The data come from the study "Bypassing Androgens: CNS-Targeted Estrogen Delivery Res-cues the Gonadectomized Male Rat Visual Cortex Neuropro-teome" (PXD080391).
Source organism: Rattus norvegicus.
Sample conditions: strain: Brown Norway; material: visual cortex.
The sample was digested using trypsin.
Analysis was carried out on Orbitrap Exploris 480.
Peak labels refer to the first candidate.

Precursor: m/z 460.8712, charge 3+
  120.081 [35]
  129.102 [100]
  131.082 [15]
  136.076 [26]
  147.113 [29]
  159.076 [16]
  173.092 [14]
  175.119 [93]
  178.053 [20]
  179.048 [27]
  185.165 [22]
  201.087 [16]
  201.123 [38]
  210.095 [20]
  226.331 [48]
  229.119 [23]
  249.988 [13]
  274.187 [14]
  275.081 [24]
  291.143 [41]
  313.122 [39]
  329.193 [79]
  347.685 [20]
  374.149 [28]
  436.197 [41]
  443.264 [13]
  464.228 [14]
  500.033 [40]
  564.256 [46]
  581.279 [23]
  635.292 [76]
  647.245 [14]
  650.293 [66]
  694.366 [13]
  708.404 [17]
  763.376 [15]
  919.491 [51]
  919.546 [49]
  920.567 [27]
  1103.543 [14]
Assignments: 175.119 y(1) | 275.081 b(2) | 374.149 b(3) | 436.197 y(3) | 564.256 y(4) | 635.292 y(5) | 647.245 b(6)
Leading candidate: C(cam)NVSEGVAQC(cam)TR
Probability: 0.99
Molecular formula: C52H89N19O21S2 | Calculated monoisotopic mass: 1379.5922 Da | Explained intensity: 24% | Backbone bonds with an ion: 7 of 11 | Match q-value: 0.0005 | Measured neutral mass: 1379.592 Da | Residues whose order the peaks leave open: C1-N2, S4-G6, C10-T11